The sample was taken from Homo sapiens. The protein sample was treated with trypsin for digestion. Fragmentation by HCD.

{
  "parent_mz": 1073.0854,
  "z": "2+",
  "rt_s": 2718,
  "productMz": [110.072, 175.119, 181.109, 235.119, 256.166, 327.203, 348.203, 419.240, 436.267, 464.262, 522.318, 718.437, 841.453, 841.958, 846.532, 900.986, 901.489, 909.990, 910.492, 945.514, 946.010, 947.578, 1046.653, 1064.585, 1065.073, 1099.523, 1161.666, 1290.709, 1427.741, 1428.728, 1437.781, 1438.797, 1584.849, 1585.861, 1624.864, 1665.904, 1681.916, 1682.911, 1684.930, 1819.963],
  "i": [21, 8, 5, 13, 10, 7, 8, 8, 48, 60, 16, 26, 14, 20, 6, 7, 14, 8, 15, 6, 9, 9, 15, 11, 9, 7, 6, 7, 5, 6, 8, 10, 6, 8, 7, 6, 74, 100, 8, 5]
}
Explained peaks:
y1: 175.119
y4: 522.318
y6: 718.437
y7: 846.532
y8: 947.578
y9: 1046.653
y10: 1161.666
y11: 1290.709
y12: 1437.781
y13: 1584.849
y14: 1681.916
y14++: 841.453
y15++: 909.990
y16++: 945.514
b3: 256.166
b4: 327.203
b5: 464.262
b10: 1099.523
b13: 1427.741
y15-H2O++: 900.986
y15-NH3++: 901.489
a5: 436.267
parent-NH3++: 1064.585
internal-HP: 235.119
internal-PHL: 348.203
internal-LAHP: 419.240
immonium H: 110.072
y14++ M+1: 841.958
y15++ M+1: 910.492
y16++ M+1: 946.010
y12 M+1: 1438.797
y13 M+1: 1585.861
y14 M+1: 1682.911
First choice: AALAHPFFQ[Deamidated]DVTKPVPHLR (99%)
Modifications: deamidation on Q9
Formula: C101H153N27O25
Monoisotopic mass: 2144.1531 Da
Mass error: +1.5 ppm
Backbone bonds with an ion: 13 of 18
Species: Homo sapiens